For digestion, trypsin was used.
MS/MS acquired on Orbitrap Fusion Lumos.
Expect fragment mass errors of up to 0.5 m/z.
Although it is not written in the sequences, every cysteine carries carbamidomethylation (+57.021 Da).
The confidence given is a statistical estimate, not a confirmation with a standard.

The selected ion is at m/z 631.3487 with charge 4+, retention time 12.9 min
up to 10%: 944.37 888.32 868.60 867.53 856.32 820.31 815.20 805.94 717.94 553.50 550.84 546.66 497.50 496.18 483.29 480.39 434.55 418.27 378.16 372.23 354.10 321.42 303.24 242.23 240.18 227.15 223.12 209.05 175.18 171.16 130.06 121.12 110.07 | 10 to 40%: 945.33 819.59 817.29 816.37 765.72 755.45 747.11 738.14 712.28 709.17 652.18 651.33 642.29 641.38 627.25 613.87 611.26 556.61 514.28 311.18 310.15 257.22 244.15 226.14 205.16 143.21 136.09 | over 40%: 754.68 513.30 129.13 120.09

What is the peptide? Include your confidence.
DKQQALGDHLDLASYLLKPIQR (prob. 0.99)

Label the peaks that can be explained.
175.18 = y1; 303.24 = y2; 513.30 = y4; 257.22 = y4++; 641.38 = y5; 321.42 = y5++; 754.68 = y6; 867.53 = y7; 709.17 = y12++; 765.72 = y13++; 556.61 = y14+++; 613.87 = y16+++; 244.15 = b2; 372.23 = b3; 856.32 = b8; 611.26 = b11++; 747.11 = b14++; 226.14 = b2-H2O; 354.10 = b3-H2O; 483.29 = b4-NH3; 819.59 = b15-H2O++; 651.33 = y11++ or y17+++; 110.07 = immonium H; 136.09 = immonium Y; 514.28 = y4 M+1; 642.29 = y5 M+1; 868.60 = y7 M+1

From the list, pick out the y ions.
y1, y2, y4, y5, y6, y7, y12, y13, y14 and y16.

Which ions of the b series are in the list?
b2, b3, b8, b11 and b14.

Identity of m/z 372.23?
Ion b3 is the peak at m/z 372.23: the first 3 residues (DKQ), charge 1+.

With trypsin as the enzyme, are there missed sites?
Count: 1. Location: after K2.